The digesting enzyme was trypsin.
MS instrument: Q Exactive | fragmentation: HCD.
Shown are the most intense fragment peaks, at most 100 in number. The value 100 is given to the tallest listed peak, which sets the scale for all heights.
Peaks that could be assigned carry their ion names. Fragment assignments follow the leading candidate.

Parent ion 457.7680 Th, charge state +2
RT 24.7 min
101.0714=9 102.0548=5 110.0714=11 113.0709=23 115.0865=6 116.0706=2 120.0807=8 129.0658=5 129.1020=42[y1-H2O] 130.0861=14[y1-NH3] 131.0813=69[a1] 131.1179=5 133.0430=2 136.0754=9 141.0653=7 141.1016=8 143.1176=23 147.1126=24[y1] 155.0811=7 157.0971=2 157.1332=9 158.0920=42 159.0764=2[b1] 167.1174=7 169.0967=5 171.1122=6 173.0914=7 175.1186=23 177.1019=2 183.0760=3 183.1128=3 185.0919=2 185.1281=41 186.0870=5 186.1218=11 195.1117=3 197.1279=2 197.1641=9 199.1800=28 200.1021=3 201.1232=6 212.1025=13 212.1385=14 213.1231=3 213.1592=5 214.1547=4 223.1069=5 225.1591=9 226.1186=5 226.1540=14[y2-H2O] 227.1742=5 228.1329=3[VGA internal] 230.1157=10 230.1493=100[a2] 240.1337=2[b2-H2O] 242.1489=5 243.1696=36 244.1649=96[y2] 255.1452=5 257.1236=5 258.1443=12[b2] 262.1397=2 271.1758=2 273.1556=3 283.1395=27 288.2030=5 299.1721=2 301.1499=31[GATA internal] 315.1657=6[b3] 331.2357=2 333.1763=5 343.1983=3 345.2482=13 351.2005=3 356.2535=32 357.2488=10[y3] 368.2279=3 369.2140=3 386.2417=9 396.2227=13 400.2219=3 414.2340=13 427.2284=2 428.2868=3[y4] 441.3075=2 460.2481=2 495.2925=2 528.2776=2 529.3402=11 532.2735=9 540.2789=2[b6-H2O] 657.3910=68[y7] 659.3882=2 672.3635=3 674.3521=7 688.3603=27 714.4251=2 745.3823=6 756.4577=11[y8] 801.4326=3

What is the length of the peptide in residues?
Number of residues: 9.

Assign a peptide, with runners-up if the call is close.
* [+57.0215]-TVGATALPK 90%

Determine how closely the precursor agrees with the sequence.
Theoretical m/z = 457.7689, thus error = -2.0 ppm.

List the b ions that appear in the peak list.
b1, b2 and b3.

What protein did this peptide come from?
T-complex protein 1 subunit theta (Cct8, P42932), residues 327 to 335; it is shared, with other genes numbering 1.